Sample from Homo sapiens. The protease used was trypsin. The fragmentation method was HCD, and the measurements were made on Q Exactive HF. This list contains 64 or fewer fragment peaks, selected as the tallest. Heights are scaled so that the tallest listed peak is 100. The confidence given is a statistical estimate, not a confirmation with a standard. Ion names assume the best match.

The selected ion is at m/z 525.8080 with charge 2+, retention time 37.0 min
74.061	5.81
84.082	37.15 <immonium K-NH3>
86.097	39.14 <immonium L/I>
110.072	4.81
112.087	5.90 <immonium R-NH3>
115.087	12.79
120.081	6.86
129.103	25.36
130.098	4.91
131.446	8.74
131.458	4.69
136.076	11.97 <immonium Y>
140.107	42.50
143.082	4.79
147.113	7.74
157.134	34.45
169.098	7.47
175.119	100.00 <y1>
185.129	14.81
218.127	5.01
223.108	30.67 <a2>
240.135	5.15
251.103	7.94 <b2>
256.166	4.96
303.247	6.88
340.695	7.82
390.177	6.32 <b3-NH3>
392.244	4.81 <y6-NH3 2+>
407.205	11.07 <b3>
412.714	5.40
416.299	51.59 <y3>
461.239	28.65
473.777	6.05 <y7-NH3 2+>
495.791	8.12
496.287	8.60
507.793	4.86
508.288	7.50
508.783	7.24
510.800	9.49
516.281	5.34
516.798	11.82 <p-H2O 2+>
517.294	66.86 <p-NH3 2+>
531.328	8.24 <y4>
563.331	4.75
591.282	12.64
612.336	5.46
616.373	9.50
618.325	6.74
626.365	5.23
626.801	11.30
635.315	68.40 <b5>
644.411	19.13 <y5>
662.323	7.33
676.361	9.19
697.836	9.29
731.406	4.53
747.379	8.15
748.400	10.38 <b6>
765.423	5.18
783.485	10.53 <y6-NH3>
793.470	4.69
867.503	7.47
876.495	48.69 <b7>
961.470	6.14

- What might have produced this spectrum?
    SYRLDIKR, 99%

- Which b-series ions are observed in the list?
  b2, b3, b5, b6 and b7.

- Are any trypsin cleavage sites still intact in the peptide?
  Yes, 2: after R3 and K7.

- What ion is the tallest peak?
  The ion y1 accounts for m/z 175.119: the last residue (R), charge 1+.

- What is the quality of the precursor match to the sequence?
  Compared with the calculated m/z (525.8064), the error amounts to +3.1 ppm.